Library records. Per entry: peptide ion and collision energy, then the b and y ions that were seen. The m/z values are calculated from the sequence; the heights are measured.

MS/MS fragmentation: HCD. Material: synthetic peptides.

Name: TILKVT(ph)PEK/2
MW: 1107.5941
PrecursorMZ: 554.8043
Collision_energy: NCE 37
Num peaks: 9
147.113 97 y1
215.139 100 b2
276.155 9 y2
328.223 15 b3
373.208 78 y3
447.738 14 y7^2+
653.291 17 y5
781.386 17 y6
894.470 48 y7

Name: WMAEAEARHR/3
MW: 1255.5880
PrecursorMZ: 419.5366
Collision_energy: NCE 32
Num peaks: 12
175.119 68 y1
270.162 30 y4^2+
312.178 10 y2
318.127 2 b2
334.683 2 y5^2+
370.202 34 y6^2+
434.723 19 y7^2+
468.279 2 y3
470.241 96 y8^2+
535.762 100 y9^2+
668.359 2 y5
739.396 2 y6

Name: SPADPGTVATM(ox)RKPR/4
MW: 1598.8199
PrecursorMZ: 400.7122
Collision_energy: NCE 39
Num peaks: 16
175.119 52 y1
185.092 38 b2
256.129 25 b3
272.172 27 y2
278.688 6 y4^2+
352.205 4 y5^2+
371.156 100 b4
400.267 21 y3
402.729 12 y6^2+
438.248 48 y7^2+
487.782 21 y8^2+
525.230 12 b6
538.306 4 y9^2+
566.816 6 y10^2+
615.343 4 y11^2+
626.278 6 b7

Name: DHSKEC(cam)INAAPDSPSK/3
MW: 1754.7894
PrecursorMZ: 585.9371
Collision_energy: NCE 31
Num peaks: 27
147.113 4 y1
234.145 4 y2
253.093 27 b2
315.658 19 y6^2+
331.198 21 y3
340.125 4 b3
351.177 2 y7^2+
379.150 6 b6^2+
418.230 33 y4
435.692 7 b7^2+
492.714 6 b8^2+
528.232 12 b9^2+
533.257 6 y5
563.751 9 b10^2+
580.274 9 y11^2+
597.263 3 b5
630.309 100 y6
669.791 2 b12^2+
701.346 31 y7
708.843 2 y13^2+
752.359 12 y14^2+
757.293 7 b6
772.384 25 y8
870.377 6 b7
886.427 20 y9
999.511 1 y10
1126.495 4 b10

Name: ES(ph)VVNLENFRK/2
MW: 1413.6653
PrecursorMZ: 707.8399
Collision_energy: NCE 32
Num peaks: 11
147.113 5 y1
303.214 5 y2
450.282 4 y3
460.751 14 y7^2+
510.285 17 y8^2+
559.819 3 y9^2+
564.325 23 y4
693.368 51 y5
806.452 38 y6
920.495 100 y7
1019.563 44 y8

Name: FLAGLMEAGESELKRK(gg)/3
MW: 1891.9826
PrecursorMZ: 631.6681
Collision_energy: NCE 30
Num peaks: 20
261.156 20 y1
332.197 3 b3
389.218 2 b4
417.257 2 y2
437.759 1 y6^2+
530.791 3 y8^2+
545.352 2 y3
566.309 7 y9^2+
630.831 10 y10^2+
658.436 2 y4
696.351 28 y11^2+
752.893 6 y12^2+
781.404 30 y13^2+
787.478 1 y5
816.924 100 y14^2+
1003.553 3 y7
1060.575 11 y8
1131.612 6 y9
1260.654 3 y10
1391.695 1 y11

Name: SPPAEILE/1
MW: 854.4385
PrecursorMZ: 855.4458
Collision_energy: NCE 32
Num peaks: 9
185.092 48 b2
261.145 5 y2
282.145 24 b3
353.182 31 b4
482.225 100 b5
595.309 86 b6
671.361 12 y6
708.393 31 b7
768.414 35 y7

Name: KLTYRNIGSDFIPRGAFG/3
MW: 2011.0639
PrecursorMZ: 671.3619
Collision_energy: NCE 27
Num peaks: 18
223.108 9 y2
242.186 9 b2
302.664 9 y6^2+
445.266 9 b7^2+
473.777 4 b8^2+
517.293 4 b9^2+
574.807 35 b10^2+
604.320 78 y6
648.341 30 b11^2+
704.883 22 b12^2+
717.404 13 y7
835.426 13 y15^2+
864.473 22 y8
885.950 100 y16^2+
895.489 4 b16^2+
942.492 74 y17^2+
1066.532 4 y10
1123.553 9 y11

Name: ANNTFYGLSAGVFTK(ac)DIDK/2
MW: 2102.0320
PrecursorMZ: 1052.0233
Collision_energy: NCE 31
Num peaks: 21
147.113 10 y1
186.087 28 b2
262.140 19 y2
300.130 21 b3
375.224 13 y3
401.178 26 b4
490.251 43 y4
548.246 15 b5
660.356 35 y5
711.310 4 b6
761.404 59 y6
881.415 4 b8
908.472 69 y7
1007.541 14 y8
1064.562 71 y9
1135.599 50 y10
1222.631 100 y11
1335.715 20 y12
1392.737 85 y13
1555.800 53 y14
1702.869 10 y15

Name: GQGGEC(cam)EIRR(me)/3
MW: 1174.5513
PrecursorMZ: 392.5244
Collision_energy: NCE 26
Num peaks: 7
186.087 7 b2
189.135 2 y1
229.664 3 y3^2+
374.200 7 y5^2+
438.721 3 y6^2+
467.232 9 y7^2+
495.743 100 y8^2+

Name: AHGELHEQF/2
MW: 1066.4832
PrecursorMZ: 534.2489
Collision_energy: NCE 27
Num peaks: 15
166.086 21 y1
209.103 96 b2
266.125 5 b3
294.145 13 y2
323.159 8 b6^2+
387.680 23 b7^2+
395.167 10 b4
451.709 100 b8^2+
498.730 55 y8^2+
560.246 7 y4
645.310 23 b6
673.330 12 y5
774.353 29 b7
859.394 97 y7
902.411 11 b8